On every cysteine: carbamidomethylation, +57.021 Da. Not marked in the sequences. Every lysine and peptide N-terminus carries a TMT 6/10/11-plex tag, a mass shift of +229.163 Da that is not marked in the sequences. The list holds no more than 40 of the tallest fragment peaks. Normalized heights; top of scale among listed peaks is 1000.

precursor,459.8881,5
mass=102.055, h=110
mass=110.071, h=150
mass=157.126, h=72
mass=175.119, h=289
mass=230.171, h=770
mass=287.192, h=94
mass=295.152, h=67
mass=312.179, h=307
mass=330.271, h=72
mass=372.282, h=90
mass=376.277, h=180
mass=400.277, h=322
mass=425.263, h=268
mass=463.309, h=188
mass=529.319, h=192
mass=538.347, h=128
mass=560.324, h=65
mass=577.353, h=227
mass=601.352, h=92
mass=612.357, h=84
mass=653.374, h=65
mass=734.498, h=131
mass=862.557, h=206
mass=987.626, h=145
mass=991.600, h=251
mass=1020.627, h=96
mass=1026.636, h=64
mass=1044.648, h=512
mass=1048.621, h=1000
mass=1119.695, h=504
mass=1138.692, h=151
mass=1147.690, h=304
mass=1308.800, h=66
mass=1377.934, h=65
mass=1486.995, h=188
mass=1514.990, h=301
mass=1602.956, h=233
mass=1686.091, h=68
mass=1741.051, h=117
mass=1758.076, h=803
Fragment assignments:
- E immonium, 102.055
- H immonium, 110.071
- y1+, 175.119
- tag ion, 230.171
- b1+, 287.192
- y2-NH3+, 295.152
- y2+, 312.179
- a2+, 372.282
- b2+, 400.277
- y3+, 425.263
- b3+, 529.319
- y4+, 538.347
- int(KQD), 601.352
- b4-H2O+, 612.357
- y5+, 653.374
- b5+, 987.626
- b6-H2O+, 1026.636
- b6+, 1044.648
- y7+, 1138.692
- y9+, 1308.800
- a8+, 1486.995
- b8+, 1514.990
- b10-NH3+, 1741.051
- b10+, 1758.076
Assignment: GLETKGIKQDLIHR
ID confidence: near certain
Not ruled out: nothing close
Molecular formula: C94[13C]12H182N25[15N]3O27 | Monoisotopic mass: 2294.4043 Da | Precursor mass error: -0.1 ppm | Intensity explained: 59% | Cleavages seen: 12 of 13 | Protein's organism: Homo sapiens | Measured neutral mass: 2294.404 Da

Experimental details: Sample source (organism): Homo sapiens. Sample details: strain: iPSC line with NKX2-1 GFP and SFTPC tdTomato reporters; material: iPSC-derived alveolar epithelial type 2 cells; genotype: doxycycline-inducible KRAS G12D in AAVS1; extract: whole proteome; tmt mix: doxycycline vs vehicle. Digest: trypsin. Instrument of acquisition: Q Exactive HF-X. The software merged each recognised isotope cluster into one peak at charge 1.